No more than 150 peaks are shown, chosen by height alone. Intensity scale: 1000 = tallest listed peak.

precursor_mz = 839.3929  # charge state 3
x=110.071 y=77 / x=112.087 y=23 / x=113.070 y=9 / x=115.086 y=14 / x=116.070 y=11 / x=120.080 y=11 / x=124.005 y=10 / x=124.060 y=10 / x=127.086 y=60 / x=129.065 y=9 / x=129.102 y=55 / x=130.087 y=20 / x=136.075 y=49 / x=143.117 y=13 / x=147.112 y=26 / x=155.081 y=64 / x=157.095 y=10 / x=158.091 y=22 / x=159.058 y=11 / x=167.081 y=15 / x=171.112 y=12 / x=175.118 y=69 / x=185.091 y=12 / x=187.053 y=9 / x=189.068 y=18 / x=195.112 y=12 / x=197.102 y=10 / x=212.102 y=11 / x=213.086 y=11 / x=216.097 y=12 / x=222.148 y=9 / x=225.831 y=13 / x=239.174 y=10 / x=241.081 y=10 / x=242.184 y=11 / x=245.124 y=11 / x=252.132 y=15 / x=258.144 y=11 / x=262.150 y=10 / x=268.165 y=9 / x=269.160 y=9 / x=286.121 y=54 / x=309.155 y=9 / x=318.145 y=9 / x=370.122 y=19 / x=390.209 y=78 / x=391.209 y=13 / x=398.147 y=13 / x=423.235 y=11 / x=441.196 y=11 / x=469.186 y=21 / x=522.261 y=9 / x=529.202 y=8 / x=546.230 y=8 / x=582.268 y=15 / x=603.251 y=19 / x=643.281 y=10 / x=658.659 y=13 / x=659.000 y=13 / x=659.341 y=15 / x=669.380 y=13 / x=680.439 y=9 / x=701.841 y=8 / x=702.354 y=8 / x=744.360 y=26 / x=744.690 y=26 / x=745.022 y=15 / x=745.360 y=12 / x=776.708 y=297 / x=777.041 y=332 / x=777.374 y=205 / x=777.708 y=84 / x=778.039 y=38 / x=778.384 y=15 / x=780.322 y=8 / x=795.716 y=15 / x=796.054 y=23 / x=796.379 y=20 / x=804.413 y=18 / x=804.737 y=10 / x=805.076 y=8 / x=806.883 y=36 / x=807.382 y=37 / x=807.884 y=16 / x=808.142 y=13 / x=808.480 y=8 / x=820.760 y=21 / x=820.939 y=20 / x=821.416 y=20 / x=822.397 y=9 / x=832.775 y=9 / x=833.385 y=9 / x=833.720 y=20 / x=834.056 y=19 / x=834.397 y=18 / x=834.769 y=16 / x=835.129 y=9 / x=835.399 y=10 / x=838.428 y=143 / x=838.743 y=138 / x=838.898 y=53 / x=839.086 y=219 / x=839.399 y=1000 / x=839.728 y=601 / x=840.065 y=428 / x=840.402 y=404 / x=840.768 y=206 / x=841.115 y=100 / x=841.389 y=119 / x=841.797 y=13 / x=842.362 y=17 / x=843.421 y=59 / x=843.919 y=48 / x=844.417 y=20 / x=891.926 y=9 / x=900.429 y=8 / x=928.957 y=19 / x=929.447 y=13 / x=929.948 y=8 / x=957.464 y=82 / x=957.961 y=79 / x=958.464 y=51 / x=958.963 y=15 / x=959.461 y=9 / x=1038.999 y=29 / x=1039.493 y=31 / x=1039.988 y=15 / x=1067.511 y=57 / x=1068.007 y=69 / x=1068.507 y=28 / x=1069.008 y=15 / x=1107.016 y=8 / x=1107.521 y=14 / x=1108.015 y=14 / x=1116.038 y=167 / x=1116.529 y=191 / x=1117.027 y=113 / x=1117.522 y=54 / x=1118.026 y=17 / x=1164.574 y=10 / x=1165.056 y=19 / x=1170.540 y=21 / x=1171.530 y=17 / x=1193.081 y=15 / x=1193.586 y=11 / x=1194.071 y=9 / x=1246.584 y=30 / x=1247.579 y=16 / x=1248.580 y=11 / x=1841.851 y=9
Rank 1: MGPPGYGGNPSVRPGLAQSGMDQSR
Certainty: 99%
Could also be: none
PTMs: none
Calculated mass: 2515.1696 Da
Explained intensity: 66%
Cleavages seen: 15 of 24
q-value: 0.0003
Protein match: SWI/SNF-related matrix-associated actin-dependent regulator of chromatin subfamily D member 1 (SMARCD1, Q96GM5)
Residues: 76-100
Taxon: Homo sapiens
Precursor neutral mass: 2515.157 Da
Specificity: one end was not made by the enzyme
Assignments:
112.087	immonium R-NH3
136.075	immonium Y
158.091	y1-NH3+
175.118	y1+
189.068	b2+
245.124	y2-NH3+
252.132	internal-GPP
262.150	y2+
268.165	internal-PGL
286.121	b3+
309.155	internal-GPPG
318.145	internal-PGY
390.209	y3+
391.209	y3+ isotope
546.230	internal-PGYGGN
603.251	b6+
701.841	y13++
744.360	y22+++
744.690	y22+++ isotope
745.022	y22+++ 2nd isotope
745.360	y22+++ 3rd isotope
776.708	y23+++
777.041	y23+++ isotope
777.374	y23+++ 2nd isotope
777.708	y23+++ 3rd isotope
780.322	y7+
795.716	y24+++
796.054	y24+++ isotope
796.379	b17-NH3++
833.385	precursor-H2O+++
833.720	precursor-NH3+++
834.056	precursor-NH3+++ isotope
834.397	precursor-NH3+++ 2nd isotope
839.399	precursor+++
839.728	precursor+++ isotope
840.065	precursor+++ 2nd isotope
840.402	precursor+++ 3rd isotope
843.421	y16++
843.919	y16++ isotope
844.417	y16++ 2nd isotope
891.926	y17-NH3++
900.429	y17++
928.957	y18++
957.464	y19++
957.961	y19++ isotope
958.464	y19++ 2nd isotope
958.963	y19++ 3rd isotope
1038.999	y20++
1039.493	y20++ isotope
1039.988	y20++ 2nd isotope
1067.511	y21++
1068.007	y21++ isotope
1068.507	y21++ 2nd isotope
1069.008	y21++ 3rd isotope
1107.016	y22-H2O++
1107.521	y22-NH3++
1108.015	y22-NH3++ isotope
1116.038	y22++
1164.574	y23++
1171.530	b24++
1193.081	y24++
1193.586	y24++ isotope
1246.584	y12+
1247.579	y12+ isotope
1248.580	y12+ 2nd isotope

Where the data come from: The sample was taken from Homo sapiens. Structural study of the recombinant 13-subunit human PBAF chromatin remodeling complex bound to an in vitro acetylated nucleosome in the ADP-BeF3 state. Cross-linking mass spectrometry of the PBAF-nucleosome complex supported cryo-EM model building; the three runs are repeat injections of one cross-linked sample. Proteolytic enzyme: trypsin. The instrument was Q Exactive, and the fragmentation method was HCD.